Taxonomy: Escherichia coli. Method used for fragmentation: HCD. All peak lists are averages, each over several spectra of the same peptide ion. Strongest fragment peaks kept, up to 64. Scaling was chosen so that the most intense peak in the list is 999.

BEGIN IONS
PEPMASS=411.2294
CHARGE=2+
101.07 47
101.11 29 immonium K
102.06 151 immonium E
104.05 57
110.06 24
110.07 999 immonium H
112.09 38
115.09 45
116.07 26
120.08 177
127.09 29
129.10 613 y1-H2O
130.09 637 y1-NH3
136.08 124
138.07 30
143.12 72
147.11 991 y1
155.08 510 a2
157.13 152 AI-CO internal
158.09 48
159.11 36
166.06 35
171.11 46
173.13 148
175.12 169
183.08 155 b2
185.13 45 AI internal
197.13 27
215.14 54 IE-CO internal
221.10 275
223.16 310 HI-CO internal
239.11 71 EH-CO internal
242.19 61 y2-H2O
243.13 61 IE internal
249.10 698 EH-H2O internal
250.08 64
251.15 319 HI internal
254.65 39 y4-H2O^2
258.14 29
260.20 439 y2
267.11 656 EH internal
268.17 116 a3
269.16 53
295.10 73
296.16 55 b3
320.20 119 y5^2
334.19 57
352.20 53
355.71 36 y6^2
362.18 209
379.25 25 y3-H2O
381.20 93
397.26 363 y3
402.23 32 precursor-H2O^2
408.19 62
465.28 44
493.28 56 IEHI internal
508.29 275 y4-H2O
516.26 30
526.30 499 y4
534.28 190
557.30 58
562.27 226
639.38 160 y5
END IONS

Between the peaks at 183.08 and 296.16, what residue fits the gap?
Taking the difference yields 113.08, in agreement with leucine or isoleucine (L/I), residue mass 113.08.

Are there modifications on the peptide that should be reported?
Yes. What should be reported: cyclisation to pyroglutamate on Q1.

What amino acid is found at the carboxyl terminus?
Residue: lysine (K).

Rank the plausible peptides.
Q[Gln->pyro-Glu]AIEHIK
Match confidence: 99%

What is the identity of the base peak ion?
mz=110.07; ion=immonium H; description=the immonium ion of histidine

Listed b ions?
b2 and b3.

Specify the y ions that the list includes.
y1, y2, y3, y4, y5 and y6.